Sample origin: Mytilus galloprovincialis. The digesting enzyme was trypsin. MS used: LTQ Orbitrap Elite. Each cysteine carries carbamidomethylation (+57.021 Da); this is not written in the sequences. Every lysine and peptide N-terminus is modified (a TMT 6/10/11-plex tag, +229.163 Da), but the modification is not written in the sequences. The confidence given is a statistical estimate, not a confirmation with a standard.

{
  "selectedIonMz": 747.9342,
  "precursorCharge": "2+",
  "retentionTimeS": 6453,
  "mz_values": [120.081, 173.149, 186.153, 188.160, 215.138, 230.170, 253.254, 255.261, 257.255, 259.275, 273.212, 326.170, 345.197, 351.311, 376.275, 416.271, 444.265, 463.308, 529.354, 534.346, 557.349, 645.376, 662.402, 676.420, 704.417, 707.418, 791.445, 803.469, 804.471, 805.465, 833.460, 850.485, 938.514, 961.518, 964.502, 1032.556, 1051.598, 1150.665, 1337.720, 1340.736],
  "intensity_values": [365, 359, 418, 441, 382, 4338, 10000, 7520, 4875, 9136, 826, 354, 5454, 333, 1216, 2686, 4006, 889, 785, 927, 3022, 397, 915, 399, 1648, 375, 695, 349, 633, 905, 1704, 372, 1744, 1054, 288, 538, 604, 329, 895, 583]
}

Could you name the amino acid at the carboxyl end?
Lysine, symbol K.

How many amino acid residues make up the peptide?
The peptide is 9 residues long.

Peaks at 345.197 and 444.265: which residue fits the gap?
Peak-to-peak difference 99.068; matches valine (V), residue mass 99.068.

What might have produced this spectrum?
DVIFEQASK (99%)

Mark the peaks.
345.197 b1, 230.170 tag ion, 444.265 b2, 557.349 b3, 416.271 a2, 938.514 y6, 833.460 b5, 704.417 b4, 376.275 y1, 961.518 b6, 534.346 y3, 662.402 y4, 805.465 a5, 463.308 y2, 529.354 a3, 791.445 y5, 1051.598 y7, 1032.556 b7, 676.420 a4, 645.376 y4-NH3, 120.081 F immonium, 1150.665 y8

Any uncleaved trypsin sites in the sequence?
Missed cleavages: none.

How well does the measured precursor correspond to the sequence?
The theoretical value, m/z 747.9320, yields a relative error of +2.9 ppm.